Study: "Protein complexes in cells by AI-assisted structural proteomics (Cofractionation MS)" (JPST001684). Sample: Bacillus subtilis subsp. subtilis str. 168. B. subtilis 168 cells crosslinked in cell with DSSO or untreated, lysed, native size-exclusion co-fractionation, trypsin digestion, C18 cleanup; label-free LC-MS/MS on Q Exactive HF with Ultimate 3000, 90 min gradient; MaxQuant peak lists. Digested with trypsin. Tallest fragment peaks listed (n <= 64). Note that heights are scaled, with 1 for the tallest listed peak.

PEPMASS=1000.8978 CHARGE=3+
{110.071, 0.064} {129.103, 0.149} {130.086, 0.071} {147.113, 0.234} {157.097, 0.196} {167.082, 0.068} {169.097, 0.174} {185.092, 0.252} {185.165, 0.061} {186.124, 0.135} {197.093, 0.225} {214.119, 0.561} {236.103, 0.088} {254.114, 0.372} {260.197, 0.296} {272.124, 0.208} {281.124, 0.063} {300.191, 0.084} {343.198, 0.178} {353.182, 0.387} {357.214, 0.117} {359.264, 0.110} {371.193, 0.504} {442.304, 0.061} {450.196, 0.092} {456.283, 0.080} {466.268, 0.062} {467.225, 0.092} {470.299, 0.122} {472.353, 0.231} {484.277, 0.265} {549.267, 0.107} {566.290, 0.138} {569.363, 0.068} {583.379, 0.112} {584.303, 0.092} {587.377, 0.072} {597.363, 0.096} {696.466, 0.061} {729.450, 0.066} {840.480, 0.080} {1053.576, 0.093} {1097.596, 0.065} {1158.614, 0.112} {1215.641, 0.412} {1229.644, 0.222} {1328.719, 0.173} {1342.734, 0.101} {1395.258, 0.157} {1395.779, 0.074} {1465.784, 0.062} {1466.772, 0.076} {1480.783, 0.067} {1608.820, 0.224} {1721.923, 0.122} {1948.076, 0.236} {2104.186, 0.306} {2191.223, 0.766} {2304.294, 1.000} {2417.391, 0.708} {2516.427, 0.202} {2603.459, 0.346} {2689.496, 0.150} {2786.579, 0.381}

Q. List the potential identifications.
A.
1. VNPSSVILSGVLLLE(me)HLGWNEAADLVIK: 90%

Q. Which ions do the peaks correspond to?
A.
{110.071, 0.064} [imm(H)] {129.103, 0.149} [y1-H2O] {130.086, 0.071} [y1-NH3] {147.113, 0.234} [y1] {157.097, 0.196} [internal-GV] {167.082, 0.068} [internal-PS-H2O] {169.097, 0.174} [n/a] {185.092, 0.252} [internal-PS] {185.165, 0.061} [n/a] {186.124, 0.135} [a2] {197.093, 0.225} [b2-NH3] {214.119, 0.561} [b2] {236.103, 0.088} [n/a] {254.114, 0.372} [internal-PSS-H2O] {260.197, 0.296} [y2] {272.124, 0.208} [internal-PSS] {281.124, 0.063} [internal-E(me)H] {300.191, 0.084} [internal-SVI] {343.198, 0.178} [n/a] {353.182, 0.387} [n/a] {357.214, 0.117} [internal-LSGV] {359.264, 0.110} [y3] {371.193, 0.504} [internal-PSSV] {442.304, 0.061} [n/a] {450.196, 0.092} [n/a] {456.283, 0.080} [n/a] {466.268, 0.062} [n/a] {467.225, 0.092} [b5-H2O] {470.299, 0.122} [n/a] {472.353, 0.231} [y4] {484.277, 0.265} [internal-PSSVI] {549.267, 0.107} [n/a] {566.290, 0.138} [b6-H2O] {569.363, 0.068} [y5-H2O] {583.379, 0.112} [n/a] {584.303, 0.092} [b6] {587.377, 0.072} [y5] {597.363, 0.096} [internal-PSSVIL] {696.466, 0.061} [n/a] {729.450, 0.066} [y7] {840.480, 0.080} [y8-H2O] {1053.576, 0.093} [b11] {1097.596, 0.065} [n/a] {1158.614, 0.112} [y10] {1215.641, 0.412} [y11] {1229.644, 0.222} [n/a] {1328.719, 0.173} [y12] {1342.734, 0.101} [n/a] {1395.258, 0.157} [n/a] {1395.779, 0.074} [n/a] {1465.784, 0.062} [y13] {1466.772, 0.076} [n/a] {1480.783, 0.067} [n/a] {1608.820, 0.224} [y14] {1721.923, 0.122} [y15] {1948.076, 0.236} [y17] {2104.186, 0.306} [y19] {2191.223, 0.766} [y20] {2304.294, 1.000} [y21] {2417.391, 0.708} [y22] {2516.427, 0.202} [y23] {2603.459, 0.346} [y24] {2689.496, 0.150} [n/a] {2786.579, 0.381} [n/a]

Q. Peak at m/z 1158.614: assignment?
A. The peak at m/z 1158.614 is y10: the last 10 residues (WNEAADLVIK), charge 1+.

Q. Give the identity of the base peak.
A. At m/z 2304.294: y21, corresponding to the last 21 residues (LSGVLLLEHLGWNEAADLVIK), charge 1+.

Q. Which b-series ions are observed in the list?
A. b2, b6 and b11.

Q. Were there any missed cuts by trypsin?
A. No missed cleavages.